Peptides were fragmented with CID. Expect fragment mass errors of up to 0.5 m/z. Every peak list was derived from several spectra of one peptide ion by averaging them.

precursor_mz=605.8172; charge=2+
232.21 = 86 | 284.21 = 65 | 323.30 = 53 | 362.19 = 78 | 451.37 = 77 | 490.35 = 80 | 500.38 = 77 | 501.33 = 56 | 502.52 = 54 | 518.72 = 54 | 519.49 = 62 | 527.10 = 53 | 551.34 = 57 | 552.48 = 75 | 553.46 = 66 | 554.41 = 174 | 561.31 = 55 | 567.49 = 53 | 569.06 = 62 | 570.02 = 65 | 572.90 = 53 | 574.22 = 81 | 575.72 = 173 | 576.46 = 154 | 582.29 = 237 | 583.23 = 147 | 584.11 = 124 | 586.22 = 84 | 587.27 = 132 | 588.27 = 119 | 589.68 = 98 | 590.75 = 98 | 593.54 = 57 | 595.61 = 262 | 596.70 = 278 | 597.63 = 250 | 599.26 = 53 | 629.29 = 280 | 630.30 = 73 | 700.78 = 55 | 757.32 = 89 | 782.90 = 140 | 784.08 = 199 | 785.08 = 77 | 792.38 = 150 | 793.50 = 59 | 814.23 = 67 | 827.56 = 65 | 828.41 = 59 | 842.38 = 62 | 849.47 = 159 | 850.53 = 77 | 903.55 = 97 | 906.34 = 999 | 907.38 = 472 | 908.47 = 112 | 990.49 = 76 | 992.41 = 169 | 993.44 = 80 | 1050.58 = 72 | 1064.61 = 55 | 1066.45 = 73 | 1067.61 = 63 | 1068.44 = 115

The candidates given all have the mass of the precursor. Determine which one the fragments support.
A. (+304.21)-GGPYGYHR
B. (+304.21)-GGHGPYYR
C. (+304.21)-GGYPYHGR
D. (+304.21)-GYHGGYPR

C, sequence (+304.21)-GGYPYHGR. Matched b and y ions by option: 4 for A, 5 for B, 9 for C and 3 for D.

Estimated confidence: 0.99
Peaks accounted for:
y2+	232.21
y5+	629.29
y6+	792.38
y7+	849.47
b1+	362.19
b3+	582.29
b5+	842.38
b6++	490.35
a3+	554.41
precursor-H2O++	596.70
y5+ M+1	630.30
y6+ M+1	793.50
y7+ M+1	850.53